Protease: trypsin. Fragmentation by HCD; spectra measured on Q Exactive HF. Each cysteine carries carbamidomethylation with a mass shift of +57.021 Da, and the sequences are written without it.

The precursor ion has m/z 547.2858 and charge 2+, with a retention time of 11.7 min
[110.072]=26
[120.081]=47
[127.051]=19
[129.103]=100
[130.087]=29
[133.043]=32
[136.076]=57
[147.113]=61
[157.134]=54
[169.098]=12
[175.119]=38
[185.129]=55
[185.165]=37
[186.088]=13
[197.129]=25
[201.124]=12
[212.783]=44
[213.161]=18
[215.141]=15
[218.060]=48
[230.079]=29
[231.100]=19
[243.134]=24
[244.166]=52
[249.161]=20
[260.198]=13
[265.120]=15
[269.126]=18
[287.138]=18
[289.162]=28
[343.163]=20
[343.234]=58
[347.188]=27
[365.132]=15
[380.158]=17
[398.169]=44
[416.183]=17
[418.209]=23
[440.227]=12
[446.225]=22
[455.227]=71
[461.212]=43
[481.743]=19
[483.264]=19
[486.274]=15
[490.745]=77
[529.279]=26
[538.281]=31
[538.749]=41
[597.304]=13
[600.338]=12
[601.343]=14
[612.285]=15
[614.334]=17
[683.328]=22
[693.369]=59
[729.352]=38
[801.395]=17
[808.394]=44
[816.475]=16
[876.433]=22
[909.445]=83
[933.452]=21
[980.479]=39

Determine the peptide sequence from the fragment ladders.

Precursor (2+) at m/z 547.2858: neutral mass 1092.557 Da.

The y series is read from the C-terminus and starts from water plus a proton (19.018):
y1 175.119: +156.101 = R
y2 289.162: +114.043 = N
y3 418.209: +129.047 = E
y5 693.369: +275.160 = a gap that may be F + K (this step gives no order)
y6 808.394: +115.025 = D
y7 909.445: +101.051 = T
y8 980.479: +71.034 = A
Final y -> MH+: 113.09 = L/I

What the steps support is LATD[275.160]ENR; they leave the rest open. I and L are not distinguished.

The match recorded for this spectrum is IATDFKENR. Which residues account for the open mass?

275.160 = FK (calculated 275.163)
Total: 1092.556 Da calculated, 1092.557 Da from the precursor.

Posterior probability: 0.99
Assignments:
| m/z | ion |
|---|---|
| 120.081 | imm F |
| 157.134 | a2 |
| 175.119 | y1 |
| 185.129 | b2 |
| 289.162 | y2 |
| 347.188 | y5^2 |
| 418.209 | y3 |
| 446.225 | y7-H2O^2 |
| 455.227 | y7^2 |
| 481.743 | y8-H2O^2 |
| 490.745 | y8^2 |
| 529.279 | y4-NH3 |
| 538.281 | p-H2O^2 |
| 693.369 | y5 |
| 808.394 | y6 |
| 909.445 | y7 |
| 980.479 | y8 |